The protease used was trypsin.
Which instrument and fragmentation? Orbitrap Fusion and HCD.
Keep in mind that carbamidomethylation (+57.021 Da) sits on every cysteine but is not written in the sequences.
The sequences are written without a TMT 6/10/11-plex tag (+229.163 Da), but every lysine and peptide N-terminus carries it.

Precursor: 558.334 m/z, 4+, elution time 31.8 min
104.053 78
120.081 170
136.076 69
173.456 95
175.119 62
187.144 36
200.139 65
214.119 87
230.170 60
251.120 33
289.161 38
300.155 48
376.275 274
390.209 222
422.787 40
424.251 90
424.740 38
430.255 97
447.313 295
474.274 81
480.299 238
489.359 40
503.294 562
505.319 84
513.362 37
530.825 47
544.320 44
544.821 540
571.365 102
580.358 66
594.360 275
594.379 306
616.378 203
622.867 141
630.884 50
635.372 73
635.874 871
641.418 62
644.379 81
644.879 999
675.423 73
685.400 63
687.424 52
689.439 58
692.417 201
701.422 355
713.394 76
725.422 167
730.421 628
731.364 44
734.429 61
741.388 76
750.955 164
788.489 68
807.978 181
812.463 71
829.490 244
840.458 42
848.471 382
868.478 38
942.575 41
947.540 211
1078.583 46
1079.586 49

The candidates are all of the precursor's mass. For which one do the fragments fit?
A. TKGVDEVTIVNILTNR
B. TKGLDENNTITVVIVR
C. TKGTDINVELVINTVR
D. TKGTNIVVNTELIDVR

Which one? A, TKGVDEVTIVNILTNR. Matched b and y ion counts: 16 for A, 1 for B, 4 for C and 2 for D.

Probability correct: 0.99
Peak identities: b8(2+) (644.879), b8-H2O(2+) (635.874), y6 (730.421), y4 (503.294), b6(2+) (544.821), b9(2+) (701.422), b7(2+) (594.360), y7 (829.490), b5(2+) (480.299), y3 (390.209), y5 (616.378), b9-H2O(2+) (692.417), b11(2+) (807.978), b10(2+) (750.955), int(VN) (214.119), y6-NH3 (713.394), y7-NH3 (812.463), y1 (175.119), whole tag (230.170), y8 (942.575), b4(2+) (422.787), y2 (289.161)